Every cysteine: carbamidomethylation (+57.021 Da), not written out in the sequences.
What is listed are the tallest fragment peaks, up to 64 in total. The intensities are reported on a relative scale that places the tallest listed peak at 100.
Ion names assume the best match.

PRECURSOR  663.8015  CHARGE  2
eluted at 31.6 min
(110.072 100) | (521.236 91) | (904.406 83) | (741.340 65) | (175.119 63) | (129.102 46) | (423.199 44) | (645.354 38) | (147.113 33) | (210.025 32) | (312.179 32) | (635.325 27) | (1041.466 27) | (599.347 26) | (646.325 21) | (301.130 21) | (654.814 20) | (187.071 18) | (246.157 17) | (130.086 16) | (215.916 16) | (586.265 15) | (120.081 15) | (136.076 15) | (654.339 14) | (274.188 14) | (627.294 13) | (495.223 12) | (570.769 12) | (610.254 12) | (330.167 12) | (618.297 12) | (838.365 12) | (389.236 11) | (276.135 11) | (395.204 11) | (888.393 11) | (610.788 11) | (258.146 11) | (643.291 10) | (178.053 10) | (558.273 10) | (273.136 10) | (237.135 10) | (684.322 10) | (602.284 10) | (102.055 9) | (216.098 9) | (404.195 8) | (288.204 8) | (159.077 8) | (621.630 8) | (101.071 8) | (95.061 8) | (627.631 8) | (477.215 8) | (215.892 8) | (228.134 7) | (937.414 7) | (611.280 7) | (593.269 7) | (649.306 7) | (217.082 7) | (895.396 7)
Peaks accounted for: 175.119 -> y1; 312.179 -> y2; 627.294 -> y4; 684.322 -> y5; 741.340 -> y6; 904.406 -> y7; 1041.466 -> y8; 521.236 -> y8++; 570.769 -> y9++; 187.071 -> b2; 423.199 -> b4; 586.265 -> b5; 159.077 -> a2; 258.146 -> a3; 395.204 -> a4; 237.135 -> internal-VH; 273.136 -> internal-HY-CO; 301.130 -> internal-HY; 102.055 -> imm E; 110.072 -> imm H; 136.076 -> imm Y
Candidate peptides: {"DAVHYGGWEHR": "very high"}
Chemical formula: C59H79N19O17 | Calculated mass: 1325.5901 Da | Precursor error: -1.3 ppm | Backbone bonds with an ion: 8 of 10 | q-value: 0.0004 | Taxon: Mus musculus | Measured neutral mass: 1325.588 Da | Order not fixed by the main ion series: D1-A2, W8-E9

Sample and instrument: Material from Mus musculus was analysed. Experimental condition: strain: C57BL/6; material: jejunum enterocytes. Digestion protease: trypsin. MS/MS fragmentation: HCD.